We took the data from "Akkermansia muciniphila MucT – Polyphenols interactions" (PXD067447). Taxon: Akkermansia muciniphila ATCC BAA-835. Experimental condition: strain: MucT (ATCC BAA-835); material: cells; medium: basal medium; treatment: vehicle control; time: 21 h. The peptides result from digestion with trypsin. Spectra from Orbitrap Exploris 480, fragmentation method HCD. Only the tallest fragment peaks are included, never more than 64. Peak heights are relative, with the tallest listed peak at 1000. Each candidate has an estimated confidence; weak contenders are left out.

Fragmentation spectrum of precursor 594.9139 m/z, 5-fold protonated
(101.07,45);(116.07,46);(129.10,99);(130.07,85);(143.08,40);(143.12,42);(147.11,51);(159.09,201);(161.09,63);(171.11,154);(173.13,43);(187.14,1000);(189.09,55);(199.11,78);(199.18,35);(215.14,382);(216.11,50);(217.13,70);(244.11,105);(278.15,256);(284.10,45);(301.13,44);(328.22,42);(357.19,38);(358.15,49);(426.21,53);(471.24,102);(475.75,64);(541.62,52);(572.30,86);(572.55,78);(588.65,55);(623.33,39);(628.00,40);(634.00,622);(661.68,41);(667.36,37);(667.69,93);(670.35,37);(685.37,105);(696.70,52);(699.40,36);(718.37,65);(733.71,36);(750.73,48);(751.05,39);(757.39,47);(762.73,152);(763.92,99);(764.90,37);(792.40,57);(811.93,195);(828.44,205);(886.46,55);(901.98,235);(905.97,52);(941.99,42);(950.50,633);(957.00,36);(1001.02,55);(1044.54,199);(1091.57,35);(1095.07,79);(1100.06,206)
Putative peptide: TLLGWNPTSTPFEELVRIMVRHDMK
Estimated probability: 99%
Modifications: none; Monoisotopic mass: 2969.5256 Da; Matched intensity: 74%; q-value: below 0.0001; Observed mass: 2969.533 Da; Residues the ladder does not order: T1-L2, G4-N6, L15-D23
Fragment assignments: y1-H2O at 129.10, int. LG-CO at 143.12, y1 at 147.11, imm(W) at 159.09, int. TS-CO at 161.09, int. LG at 171.11, a2 at 187.14, int. TS at 189.09, int. PT at 199.11, b2 at 215.14, int. GW-CO at 216.11, int. GW at 244.11, y2 at 278.15, int. WN at 301.13, b3 at 328.22, int. LGW at 357.19, int. LGWN at 471.24, y15+++ at 634.00, b6-H2O at 667.36, y16+++ at 667.69, b6 at 685.37, y17+++ at 696.70, y11++ at 699.40, y19+++ at 762.73, y12++ at 763.92, y13++ at 828.44, y14++ at 901.98, y15-NH3++ at 941.99, y15++ at 950.50, y16++ at 1001.02, y17++ at 1044.54, y18++ at 1095.07